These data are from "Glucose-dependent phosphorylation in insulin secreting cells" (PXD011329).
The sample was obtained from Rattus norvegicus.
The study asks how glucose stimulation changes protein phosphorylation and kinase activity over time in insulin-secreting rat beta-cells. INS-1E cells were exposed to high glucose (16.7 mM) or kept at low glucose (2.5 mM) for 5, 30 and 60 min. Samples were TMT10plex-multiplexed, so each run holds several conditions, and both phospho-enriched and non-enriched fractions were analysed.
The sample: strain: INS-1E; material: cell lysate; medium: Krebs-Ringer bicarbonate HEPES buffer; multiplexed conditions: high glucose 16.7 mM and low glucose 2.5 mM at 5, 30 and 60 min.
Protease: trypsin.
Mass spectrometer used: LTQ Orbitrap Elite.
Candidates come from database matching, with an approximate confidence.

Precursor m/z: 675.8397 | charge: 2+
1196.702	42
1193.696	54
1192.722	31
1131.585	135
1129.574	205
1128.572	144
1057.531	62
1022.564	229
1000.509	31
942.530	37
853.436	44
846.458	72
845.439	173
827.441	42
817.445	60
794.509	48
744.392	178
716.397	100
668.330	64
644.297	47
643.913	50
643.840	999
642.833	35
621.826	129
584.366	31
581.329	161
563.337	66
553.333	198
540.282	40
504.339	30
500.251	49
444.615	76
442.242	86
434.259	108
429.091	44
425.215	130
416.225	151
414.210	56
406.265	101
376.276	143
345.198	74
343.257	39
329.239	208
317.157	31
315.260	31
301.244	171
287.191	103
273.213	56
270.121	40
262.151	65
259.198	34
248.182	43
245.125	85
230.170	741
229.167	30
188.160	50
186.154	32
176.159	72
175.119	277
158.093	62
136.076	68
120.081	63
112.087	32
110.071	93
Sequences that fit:
1. (+229.16)-GFFYTPM(+15.99)SR, 99%
Modified residues: a TMT 6/10/11-plex tag on the N-terminus and oxidation on M7
Monoisotopic mass: 1349.6641 Da
Error: +0.6 ppm
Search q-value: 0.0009
Taxon: Rattus norvegicus
Neutral mass: 1349.665 Da
Stretches of unproven order: P6-M7
Annotation:
1196.702	42 ?
1193.696	54 ?
1192.722	31 ?
1131.585	135 ?
1129.574	205 ?
1128.572	144 ?
1057.531	62 ?
1022.564	229 ?
1000.509	31 ?
942.530	37 ?
853.436	44 ?
846.458	72 ?
845.439	173 b5
827.441	42 ?
817.445	60 a5
794.509	48 ?
744.392	178 b4
716.397	100 a4
668.330	64 ?
644.297	47 ?
643.913	50 ?
643.840	999 prec-CH4SO++
642.833	35 ?
621.826	129 ?
584.366	31 ?
581.329	161 b3
563.337	66 ?
553.333	198 a3
540.282	40 ?
504.339	30 ?
500.251	49 ?
444.615	76 ?
442.242	86 y4-CH4SO
434.259	108 b2
429.091	44 ?
425.215	130 ?
416.225	151 ?
414.210	56 ?
406.265	101 a2
376.276	143 ?
345.198	74 ?
343.257	39 ?
329.239	208 ?
317.157	31 ?
315.260	31 ?
301.244	171 ?
287.191	103 b1
273.213	56 ?
270.121	40 ?
262.151	65 y2
259.198	34 a1
248.182	43 ?
245.125	85 y2-NH3
230.170	741 cleaved tag
229.167	30 ?
188.160	50 ?
186.154	32 ?
176.159	72 ?
175.119	277 y1
158.093	62 y1-NH3
136.076	68 imm Y
120.081	63 imm F
112.087	32 imm R-NH3
110.071	93 ?